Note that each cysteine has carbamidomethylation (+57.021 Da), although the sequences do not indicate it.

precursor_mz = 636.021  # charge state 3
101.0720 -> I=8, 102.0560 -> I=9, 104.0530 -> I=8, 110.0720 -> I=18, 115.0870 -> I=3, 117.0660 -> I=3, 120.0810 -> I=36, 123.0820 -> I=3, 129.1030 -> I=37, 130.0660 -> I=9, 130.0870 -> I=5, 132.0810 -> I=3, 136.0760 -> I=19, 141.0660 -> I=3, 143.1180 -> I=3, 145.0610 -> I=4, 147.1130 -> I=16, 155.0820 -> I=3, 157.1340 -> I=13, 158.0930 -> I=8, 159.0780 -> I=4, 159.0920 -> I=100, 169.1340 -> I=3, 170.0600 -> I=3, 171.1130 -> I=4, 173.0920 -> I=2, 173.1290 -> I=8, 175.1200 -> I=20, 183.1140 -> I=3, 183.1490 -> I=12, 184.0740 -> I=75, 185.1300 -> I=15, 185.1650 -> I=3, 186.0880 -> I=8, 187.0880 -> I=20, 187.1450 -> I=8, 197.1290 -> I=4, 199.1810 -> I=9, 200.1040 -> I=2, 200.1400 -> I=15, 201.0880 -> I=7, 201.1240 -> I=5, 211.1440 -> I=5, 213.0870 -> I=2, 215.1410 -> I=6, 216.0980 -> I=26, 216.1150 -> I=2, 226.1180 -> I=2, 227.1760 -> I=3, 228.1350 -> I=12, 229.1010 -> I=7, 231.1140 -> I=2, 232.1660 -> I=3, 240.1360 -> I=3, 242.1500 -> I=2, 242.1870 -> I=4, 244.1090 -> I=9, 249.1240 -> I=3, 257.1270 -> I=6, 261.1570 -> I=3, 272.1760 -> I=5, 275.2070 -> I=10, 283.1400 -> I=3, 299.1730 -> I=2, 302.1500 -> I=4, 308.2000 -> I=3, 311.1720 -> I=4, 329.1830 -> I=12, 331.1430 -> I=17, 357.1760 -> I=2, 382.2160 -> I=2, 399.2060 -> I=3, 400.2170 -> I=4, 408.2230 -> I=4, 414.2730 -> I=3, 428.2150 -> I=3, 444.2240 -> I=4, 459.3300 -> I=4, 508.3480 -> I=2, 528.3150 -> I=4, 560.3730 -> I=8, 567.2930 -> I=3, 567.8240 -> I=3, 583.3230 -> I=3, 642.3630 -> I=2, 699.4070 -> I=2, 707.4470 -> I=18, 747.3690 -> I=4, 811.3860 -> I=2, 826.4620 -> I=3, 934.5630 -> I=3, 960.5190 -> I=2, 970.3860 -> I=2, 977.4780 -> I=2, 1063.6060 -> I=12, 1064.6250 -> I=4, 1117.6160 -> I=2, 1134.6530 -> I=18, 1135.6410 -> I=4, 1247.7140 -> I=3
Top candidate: not identified
Measured neutral mass: 1905.041 Da

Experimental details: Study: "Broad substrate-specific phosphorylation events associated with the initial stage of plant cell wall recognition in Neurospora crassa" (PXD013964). Taxonomy: Neurospora crassa. Recorded for this sample: strain: FGSC 2489; genotype: wild type; medium: Vogel's salts, pre-grown on 2% sucrose; treatment: D-xylose; dose: 2 mM; time: 2 minute. The proteins had been digested by trypsin. Analysis was carried out on Q Exactive.